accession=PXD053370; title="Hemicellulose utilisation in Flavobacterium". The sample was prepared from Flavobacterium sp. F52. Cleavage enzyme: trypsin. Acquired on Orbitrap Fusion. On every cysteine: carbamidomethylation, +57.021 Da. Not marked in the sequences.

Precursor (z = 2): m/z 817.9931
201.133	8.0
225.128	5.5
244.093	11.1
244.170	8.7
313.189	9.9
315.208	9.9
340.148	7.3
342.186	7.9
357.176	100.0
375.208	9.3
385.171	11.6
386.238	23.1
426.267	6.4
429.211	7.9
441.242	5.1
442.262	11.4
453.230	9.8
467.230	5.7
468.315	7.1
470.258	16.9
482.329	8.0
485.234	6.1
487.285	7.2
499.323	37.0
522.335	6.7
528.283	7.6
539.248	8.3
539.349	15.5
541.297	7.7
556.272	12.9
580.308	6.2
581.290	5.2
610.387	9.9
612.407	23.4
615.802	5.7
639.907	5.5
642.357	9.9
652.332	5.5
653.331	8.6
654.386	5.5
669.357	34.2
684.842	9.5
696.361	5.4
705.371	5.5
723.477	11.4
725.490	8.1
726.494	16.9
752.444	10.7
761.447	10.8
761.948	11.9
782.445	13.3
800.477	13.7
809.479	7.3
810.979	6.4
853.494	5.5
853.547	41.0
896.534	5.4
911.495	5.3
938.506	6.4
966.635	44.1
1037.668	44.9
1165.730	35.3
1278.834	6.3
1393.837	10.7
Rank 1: IQDIQAIQLLLAAPK (prob. 0.99)
Formula: C75H131N19O21
Calculated monoisotopic mass: 1633.9767 Da
Intensity explained: 68%
Cleavages seen: 12 of 14
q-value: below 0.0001
Ion assignments: internal-QD = 244.093; y2+ = 244.170; internal-IQA = 313.189; b3-NH3+ = 340.148; b3+ = 357.176; y4+ = 386.238; internal-IQAI = 426.267; internal-QAIQ = 441.242; a4+ = 442.262; b4-NH3+ = 453.230; internal-IQLL = 468.315; b4+ = 470.258; internal-QDIQ = 485.234; y5+ = 499.323; b5-H2O+ = 580.308; b5-NH3+ = 581.290; y6+ = 612.407; y12++ = 639.907; b6-NH3+ = 652.332; b6+ = 669.357; y7+ = 725.490; y14-H2O++ = 752.444; y14++ = 761.447; y14++ isotope = 761.948; b7+ = 782.445; prec-NH3++ = 809.479; y8+ = 853.547; y9+ = 966.635; y10+ = 1037.668; y11+ = 1165.730; y13+ = 1393.837